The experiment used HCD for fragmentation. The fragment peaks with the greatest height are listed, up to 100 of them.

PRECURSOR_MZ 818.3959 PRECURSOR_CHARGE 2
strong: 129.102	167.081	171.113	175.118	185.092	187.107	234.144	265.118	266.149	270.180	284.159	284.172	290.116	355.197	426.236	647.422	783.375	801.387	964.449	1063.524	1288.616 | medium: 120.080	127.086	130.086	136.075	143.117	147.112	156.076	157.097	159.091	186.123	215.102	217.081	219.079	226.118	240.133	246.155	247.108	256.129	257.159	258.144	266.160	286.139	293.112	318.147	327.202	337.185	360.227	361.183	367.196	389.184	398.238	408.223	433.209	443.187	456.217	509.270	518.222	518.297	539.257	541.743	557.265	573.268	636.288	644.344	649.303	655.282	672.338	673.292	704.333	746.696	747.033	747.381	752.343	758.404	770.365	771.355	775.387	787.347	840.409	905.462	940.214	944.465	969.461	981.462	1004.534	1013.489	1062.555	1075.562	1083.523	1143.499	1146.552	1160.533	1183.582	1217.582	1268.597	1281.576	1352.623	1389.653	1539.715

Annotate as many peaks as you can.
y1 +K (147.112), y2 +H (284.172), y4 +GD (456.217), y5 +T (557.265), y6 +F (704.333), y7 +P (801.387), y8 +Y (964.449), y9 +V (1063.524), y11 +AM(ox) (1281.576), b2 +PS (185.092), b3 +V (284.159), b4 +A (355.197), b5 +A (426.236), b6 +M(ox) (573.268), b7 +V (672.338), b13 (1352.623), y1-18 (129.102), y1-17 (130.086), y2-18 (266.160), y5-18 (539.257), y7-18 (783.375), y10-64 (1146.552), b2-18 (167.081), b3-18 (266.149), b4-18 (337.185), b5-18 (408.223), b6-64 (509.270), b13-64 (1288.616), a2 (157.097), a4 (327.202), a5 (398.238), a7 (644.344), int. SVA-18 (240.133), int. SVA (258.144), int. AAM(ox) (290.116), int. AM(ox)V (318.147), int. VAAM(ox) (389.184), int. PFTGD (518.222), int. PFTGDH (655.282), imm F (120.080), imm Y (136.075)

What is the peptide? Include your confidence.
PSVAAM(ox)VYPFTGDHK
ID confidence: 99%

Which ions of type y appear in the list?
y1, y2, y4, y5, y6, y7, y8, y9 and y11.

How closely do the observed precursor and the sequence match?
The deviation from the calculated m/z of 818.3954 is +0.6 ppm.

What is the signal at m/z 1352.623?
The peak at m/z 1352.623 is b13: the first 13 residues (PSVAAMVYPFTGD), charge 1+.